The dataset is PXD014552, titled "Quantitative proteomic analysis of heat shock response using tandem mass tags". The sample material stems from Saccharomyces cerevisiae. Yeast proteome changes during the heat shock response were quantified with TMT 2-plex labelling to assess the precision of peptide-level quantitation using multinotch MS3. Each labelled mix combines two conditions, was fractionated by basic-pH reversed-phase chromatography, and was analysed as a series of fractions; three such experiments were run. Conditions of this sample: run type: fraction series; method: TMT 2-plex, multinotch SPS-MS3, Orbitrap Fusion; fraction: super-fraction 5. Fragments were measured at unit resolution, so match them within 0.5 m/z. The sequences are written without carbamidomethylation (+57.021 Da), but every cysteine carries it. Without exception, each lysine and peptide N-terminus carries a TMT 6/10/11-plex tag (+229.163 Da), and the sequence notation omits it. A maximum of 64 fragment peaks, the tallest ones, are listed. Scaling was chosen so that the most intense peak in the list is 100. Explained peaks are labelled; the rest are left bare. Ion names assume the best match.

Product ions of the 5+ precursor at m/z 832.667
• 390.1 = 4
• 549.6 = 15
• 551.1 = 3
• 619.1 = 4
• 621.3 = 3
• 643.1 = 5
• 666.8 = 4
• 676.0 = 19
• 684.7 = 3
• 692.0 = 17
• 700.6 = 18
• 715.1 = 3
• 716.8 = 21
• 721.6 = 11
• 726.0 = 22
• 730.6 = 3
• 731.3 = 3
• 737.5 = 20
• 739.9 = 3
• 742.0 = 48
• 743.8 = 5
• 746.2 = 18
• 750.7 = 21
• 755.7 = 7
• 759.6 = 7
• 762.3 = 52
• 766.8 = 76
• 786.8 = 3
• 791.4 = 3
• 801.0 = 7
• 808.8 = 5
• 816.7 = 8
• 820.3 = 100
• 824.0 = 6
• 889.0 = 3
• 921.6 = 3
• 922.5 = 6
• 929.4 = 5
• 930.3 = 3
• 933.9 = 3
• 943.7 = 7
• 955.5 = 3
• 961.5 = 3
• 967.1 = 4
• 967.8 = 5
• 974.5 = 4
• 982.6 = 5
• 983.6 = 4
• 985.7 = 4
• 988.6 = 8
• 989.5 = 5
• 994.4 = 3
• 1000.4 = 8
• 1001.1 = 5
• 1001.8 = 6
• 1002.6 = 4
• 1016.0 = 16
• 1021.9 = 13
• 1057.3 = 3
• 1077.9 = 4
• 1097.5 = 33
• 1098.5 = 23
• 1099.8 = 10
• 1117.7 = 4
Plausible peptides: no reliable match
Measured neutral mass: 4158.299 Da